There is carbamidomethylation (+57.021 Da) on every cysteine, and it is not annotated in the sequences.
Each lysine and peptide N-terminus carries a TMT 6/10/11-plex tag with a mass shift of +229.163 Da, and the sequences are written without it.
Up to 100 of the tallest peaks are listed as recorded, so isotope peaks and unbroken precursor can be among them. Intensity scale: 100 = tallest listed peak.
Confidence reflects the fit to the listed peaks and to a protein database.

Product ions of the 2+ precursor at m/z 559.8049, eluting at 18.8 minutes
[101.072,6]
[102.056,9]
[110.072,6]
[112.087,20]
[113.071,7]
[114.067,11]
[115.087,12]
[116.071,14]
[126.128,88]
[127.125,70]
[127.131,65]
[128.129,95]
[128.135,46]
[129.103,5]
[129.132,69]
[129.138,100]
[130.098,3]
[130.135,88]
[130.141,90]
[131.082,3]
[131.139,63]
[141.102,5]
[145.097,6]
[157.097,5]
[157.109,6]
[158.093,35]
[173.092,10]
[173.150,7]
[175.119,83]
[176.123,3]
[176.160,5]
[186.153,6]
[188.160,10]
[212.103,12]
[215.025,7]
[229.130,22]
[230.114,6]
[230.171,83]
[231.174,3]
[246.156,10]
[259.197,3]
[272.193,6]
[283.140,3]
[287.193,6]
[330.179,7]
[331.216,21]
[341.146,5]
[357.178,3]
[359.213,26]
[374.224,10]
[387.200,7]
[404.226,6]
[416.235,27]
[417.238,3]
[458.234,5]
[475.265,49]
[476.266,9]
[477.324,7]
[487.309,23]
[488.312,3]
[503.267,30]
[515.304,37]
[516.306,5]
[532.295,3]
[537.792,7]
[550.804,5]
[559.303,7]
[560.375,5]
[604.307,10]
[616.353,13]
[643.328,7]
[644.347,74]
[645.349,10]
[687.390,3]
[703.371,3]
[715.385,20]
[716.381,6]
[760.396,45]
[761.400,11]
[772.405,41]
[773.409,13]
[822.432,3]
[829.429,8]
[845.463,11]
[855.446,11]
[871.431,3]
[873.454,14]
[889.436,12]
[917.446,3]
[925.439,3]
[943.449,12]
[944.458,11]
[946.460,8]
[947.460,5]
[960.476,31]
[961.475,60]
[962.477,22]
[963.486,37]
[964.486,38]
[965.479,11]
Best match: EGVEAGTAR
Confidence: 0.99
Other possibilities: n/a
Formula: C43[13C]4H80N13[15N]O17 | Calculated monoisotopic mass: 1117.5930 Da | Precursor error: +2.0 ppm | Explained intensity: 77% | Bonds covered: 8 of 8 | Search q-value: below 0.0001 | Source protein: Synemin (Synm, Q70IV5) | Residues: 98-106
Annotated peaks: 102.06 = imm. E, 112.09 = imm. R-NH3, 126.13 = tag reporter, 127.13 = tag reporter, 127.13 = tag reporter, 128.13 = tag reporter, 128.14 = tag reporter, 129.10 = int(GV-CO), 129.13 = tag reporter, 129.14 = tag reporter, 130.14 = tag reporter, 130.14 = tag reporter, 131.14 = tag reporter, 145.10 = int(TA-CO), 157.10 = int(GV), 157.11 = y1-H2O, 158.09 = y1-NH3, 173.09 = int(TA), 175.12 = y1, 176.12 = y1 iso1, 212.10 = int(AGT-H2O), 229.13 = y2-NH3, 230.11 = int(AGT), 230.17 = whole tag, 231.17 = whole tag iso1, 246.16 = y2, 330.18 = y3-NH3, 331.22 = a1, 357.18 = int(GVEA), 359.21 = b1, 387.20 = y4-NH3, 404.23 = y4, 416.24 = b2, 417.24 = b2 iso1, 458.23 = y5-NH3, 475.27 = y5, 476.27 = y5 iso1, 487.31 = a3, 488.31 = a3 iso1, 515.30 = b3, 516.31 = b3 iso1, 550.80 = prec-H2O++, 604.31 = y6, 616.35 = a4, 644.35 = b4, 645.35 = b4 iso1, 687.39 = a5, 703.37 = y7, 715.39 = b5, 760.40 = y8, 761.40 = y8 iso1, 772.41 = b6, 773.41 = b6 iso1, 845.46 = a7, 855.45 = b7-H2O, 873.45 = b7

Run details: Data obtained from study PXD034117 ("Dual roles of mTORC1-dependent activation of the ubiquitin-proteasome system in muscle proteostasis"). Sample from Mus musculus. Experimental condition: material: skeletal muscle. Digested with trypsin. Spectrometer: Q Exactive HF.